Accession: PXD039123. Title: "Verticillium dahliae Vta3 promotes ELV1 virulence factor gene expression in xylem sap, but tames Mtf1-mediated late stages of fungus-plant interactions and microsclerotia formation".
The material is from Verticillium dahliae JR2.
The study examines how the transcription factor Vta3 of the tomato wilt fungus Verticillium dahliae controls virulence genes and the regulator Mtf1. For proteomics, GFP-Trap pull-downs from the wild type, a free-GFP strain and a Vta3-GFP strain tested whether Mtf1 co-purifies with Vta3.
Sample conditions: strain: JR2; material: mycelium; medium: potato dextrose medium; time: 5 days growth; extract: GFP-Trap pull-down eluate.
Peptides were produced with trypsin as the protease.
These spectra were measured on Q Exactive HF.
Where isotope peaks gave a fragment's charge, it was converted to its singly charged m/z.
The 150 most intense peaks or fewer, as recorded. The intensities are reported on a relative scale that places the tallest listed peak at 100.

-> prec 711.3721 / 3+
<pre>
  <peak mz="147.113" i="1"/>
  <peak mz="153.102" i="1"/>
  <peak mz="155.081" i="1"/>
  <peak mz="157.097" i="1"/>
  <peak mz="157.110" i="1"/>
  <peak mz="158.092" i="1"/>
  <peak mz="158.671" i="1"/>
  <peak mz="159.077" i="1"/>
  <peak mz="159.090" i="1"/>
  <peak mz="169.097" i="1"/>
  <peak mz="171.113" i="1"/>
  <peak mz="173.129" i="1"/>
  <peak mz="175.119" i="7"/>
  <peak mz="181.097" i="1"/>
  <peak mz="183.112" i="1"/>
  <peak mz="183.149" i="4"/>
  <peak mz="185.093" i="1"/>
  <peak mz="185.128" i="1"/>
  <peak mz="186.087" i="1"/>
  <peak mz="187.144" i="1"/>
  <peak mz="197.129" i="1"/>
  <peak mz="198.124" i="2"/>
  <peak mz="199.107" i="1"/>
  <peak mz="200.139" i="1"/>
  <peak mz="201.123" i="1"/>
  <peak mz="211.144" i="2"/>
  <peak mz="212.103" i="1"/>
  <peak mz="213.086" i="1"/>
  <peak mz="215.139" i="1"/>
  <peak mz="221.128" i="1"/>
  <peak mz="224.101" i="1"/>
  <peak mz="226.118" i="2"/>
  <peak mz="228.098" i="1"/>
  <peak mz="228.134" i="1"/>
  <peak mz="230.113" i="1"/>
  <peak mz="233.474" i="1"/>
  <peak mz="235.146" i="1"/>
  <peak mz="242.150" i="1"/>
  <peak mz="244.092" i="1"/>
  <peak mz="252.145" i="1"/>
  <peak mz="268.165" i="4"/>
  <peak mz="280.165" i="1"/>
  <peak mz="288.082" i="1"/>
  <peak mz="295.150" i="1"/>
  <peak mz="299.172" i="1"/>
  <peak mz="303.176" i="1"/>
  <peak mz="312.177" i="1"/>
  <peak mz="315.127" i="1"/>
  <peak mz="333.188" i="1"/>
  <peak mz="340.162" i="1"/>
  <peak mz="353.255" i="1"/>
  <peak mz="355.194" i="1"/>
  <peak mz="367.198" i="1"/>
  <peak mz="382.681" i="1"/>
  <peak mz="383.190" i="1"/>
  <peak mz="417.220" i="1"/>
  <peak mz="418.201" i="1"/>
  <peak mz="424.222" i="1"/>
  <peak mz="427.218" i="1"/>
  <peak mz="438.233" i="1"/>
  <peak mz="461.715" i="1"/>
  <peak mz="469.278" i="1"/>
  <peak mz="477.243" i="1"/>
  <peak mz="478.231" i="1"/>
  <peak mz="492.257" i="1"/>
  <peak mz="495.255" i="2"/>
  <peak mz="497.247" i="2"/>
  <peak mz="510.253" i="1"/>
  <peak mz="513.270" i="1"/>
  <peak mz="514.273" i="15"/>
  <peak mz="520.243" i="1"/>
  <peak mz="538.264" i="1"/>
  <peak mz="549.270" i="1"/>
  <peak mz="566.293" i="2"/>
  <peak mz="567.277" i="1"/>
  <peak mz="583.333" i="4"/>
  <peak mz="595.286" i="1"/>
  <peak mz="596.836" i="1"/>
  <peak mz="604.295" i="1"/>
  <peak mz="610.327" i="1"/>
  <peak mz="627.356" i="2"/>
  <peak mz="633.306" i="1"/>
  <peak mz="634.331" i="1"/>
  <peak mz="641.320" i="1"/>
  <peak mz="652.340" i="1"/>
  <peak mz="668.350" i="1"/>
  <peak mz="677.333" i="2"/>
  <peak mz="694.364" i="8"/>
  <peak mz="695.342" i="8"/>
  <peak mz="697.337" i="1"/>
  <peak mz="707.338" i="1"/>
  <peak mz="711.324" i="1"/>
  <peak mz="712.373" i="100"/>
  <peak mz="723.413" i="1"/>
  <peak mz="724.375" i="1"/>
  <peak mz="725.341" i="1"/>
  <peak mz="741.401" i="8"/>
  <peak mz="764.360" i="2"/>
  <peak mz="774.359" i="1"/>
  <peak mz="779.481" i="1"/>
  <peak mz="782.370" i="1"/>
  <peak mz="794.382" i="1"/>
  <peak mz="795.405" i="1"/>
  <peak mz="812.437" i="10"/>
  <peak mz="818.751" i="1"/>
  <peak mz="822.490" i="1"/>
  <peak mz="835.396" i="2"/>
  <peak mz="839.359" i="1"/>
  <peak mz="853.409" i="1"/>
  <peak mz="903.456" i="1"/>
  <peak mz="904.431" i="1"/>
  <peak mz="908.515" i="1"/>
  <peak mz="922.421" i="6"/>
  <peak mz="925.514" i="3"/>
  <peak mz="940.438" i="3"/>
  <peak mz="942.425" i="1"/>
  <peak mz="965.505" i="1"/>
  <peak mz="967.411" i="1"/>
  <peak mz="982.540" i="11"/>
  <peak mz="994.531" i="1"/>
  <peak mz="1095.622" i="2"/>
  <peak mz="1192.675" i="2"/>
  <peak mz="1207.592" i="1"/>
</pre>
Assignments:
514.273,y4
982.540,y9
812.437,y7
741.401,y6
695.342,b7
175.119,y1
922.421,b10-H2O
183.149,internal-PI-CO
268.165,internal-PIG
940.438,b10
925.514,y8
497.247,y4-NH3
627.356,y5
1192.675,y11
198.124,a2
495.255,b5
835.396,b9-H2O
566.293,b6
226.118,b2
677.333,b7-H2O
1095.622,y10
211.144,internal-PI
764.360,b8-H2O
567.277,internal-PPTAAE
1207.592,b13
477.243,b5-H2O
171.113,internal-IG
782.370,b8
795.405,y7-NH3
186.087,internal-AN
438.233,internal-PPTAA
965.505,y9-NH3
158.092,y1-NH3
200.139,internal-NL-CO
417.220,y3
185.093,internal-SP
212.103,internal-PN
596.836,y11 2+
159.077,internal-SA
853.409,b9
181.097,internal-PT-H2O
199.107,internal-PT
303.176,y2
610.327,y5-NH3
724.375,y6-NH3
424.222,b4
340.162,internal-PNQ
299.172,internal-IAN
228.134,internal-NL
242.150,internal-GIA
157.097,internal-SP-CO
185.128,internal-IA
367.198,internal-PPTA
157.110,y1-H2O
Best candidate: (+57.02)-APPTAAESASPIGIANLPNQR
Probability correct: 70%